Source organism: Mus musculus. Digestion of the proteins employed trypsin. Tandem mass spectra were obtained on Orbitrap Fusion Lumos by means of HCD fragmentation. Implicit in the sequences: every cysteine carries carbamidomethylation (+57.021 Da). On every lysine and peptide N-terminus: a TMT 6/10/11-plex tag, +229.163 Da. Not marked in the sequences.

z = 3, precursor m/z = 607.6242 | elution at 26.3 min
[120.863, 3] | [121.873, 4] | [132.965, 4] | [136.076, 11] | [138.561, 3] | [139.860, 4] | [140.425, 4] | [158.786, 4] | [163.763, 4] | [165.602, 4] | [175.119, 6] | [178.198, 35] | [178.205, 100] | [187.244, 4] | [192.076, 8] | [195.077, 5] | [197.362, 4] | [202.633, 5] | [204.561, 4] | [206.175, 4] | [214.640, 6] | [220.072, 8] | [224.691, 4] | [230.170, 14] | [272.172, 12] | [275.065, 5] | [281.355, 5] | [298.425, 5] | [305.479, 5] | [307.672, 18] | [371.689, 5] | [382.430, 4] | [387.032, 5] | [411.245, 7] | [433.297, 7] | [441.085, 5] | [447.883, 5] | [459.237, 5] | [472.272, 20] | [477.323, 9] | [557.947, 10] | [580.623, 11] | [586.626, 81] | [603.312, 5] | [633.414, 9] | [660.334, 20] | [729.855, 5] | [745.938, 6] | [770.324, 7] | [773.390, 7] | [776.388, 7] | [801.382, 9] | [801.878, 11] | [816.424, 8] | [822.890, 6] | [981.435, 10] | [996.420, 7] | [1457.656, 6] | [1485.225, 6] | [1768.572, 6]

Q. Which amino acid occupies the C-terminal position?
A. Residue: arginine (R).

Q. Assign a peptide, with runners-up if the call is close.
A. AGNMGVGM[+15.9949]EDGERPR [high, 99%]

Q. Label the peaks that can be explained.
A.
y1+ 175.119
y3++ 214.640
cleaved tag 230.170
y2+ 272.172
y5++ 307.672
y3-NH3+ 411.245
b3+ 472.272
b4+ 603.312
b5+ 660.334
b7+ 816.424

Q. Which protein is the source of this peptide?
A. Protein PRRC2A (Prrc2a, Q7TSC1), residues 1222 to 1236.

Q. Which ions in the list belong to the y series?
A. y1, y2, y3 and y5.